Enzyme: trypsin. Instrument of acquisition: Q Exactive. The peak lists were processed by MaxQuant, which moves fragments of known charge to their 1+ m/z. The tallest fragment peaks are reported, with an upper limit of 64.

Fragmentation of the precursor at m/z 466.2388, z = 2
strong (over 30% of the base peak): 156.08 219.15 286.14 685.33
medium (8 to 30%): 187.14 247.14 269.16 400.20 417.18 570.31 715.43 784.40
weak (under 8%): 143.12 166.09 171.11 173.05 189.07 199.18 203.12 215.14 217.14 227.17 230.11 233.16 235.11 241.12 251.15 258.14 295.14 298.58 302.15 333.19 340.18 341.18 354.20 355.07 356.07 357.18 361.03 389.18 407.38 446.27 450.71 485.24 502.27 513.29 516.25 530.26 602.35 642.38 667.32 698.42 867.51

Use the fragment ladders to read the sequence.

Charge 2+ and m/z 466.2388 put the neutral mass of the precursor at 930.463 Da.

From the C-terminus, the y series, with water plus one proton (19.018) as its origin:
y1 156.08: +137.06 = H
y2 269.16: +113.08 = L/I
y3 400.20: +131.04 = M
y4 513.29: +113.09 = L/I
y5 570.31: +57.02 = G
y6 685.33: +115.02 = D
y7 784.40: +99.07 = V
What remains between the final y ion and the whole peptide (MH+)? 147.07 = F

Result: FVDGLMIH, 930.463 Da (calculated). The masses do not tell L from I, so that choice is not read from the ladders.

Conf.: very strong, 99%
Matched peaks:
int GL-CO	143.12
y(1)	156.08
int GL	171.11
int DG	173.05
a(2)	219.15
b(2)	247.14
y(2)-H2O	251.15
y(2)	269.16
int DGL	286.14
int GLM	302.15
y(3)	400.20
int DGLM	417.18
y(4)	513.29
y(5)	570.31
y(6)-H2O	667.32
y(6)	685.33
y(7)	784.40